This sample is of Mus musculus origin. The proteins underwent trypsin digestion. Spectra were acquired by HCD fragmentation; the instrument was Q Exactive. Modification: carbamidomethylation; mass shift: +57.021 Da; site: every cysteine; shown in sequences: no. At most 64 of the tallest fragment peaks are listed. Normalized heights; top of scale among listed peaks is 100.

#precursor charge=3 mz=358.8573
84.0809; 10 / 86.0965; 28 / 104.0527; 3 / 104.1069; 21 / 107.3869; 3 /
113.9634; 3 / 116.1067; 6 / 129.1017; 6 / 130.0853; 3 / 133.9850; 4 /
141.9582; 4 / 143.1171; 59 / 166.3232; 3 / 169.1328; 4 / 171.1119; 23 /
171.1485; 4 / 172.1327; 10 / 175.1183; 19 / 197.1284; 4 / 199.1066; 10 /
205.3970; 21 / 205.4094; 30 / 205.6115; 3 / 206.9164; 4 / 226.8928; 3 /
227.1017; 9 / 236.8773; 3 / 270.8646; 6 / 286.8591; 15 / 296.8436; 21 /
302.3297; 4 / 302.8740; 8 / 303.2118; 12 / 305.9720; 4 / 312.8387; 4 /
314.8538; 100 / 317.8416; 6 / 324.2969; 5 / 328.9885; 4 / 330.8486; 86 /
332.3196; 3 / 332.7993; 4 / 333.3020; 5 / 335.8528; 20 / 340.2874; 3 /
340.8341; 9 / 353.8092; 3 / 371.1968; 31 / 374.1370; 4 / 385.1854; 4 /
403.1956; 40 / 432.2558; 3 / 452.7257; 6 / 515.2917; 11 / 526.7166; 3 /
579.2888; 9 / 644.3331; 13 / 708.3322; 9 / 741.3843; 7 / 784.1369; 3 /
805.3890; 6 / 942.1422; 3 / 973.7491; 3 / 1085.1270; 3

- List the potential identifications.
  - AVVPEM[Oxidation]EKR	99%

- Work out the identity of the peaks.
  84.0809 Imm-K-NH3, 104.0527 Imm-M, 143.1171 a2, 171.1119 b2, 175.1183 y1, 303.2118 y2, 371.1968 y6-CH4SO^2+, 374.1370 internal-PEM[Oxidation], 403.1956 y6^2+, 432.2558 y3, 452.7257 y7^2+, 515.2917 y4-CH4SO, 579.2888 y4, 644.3331 y5-CH4SO, 708.3322 y5, 741.3843 y6-CH4SO, 805.3890 y6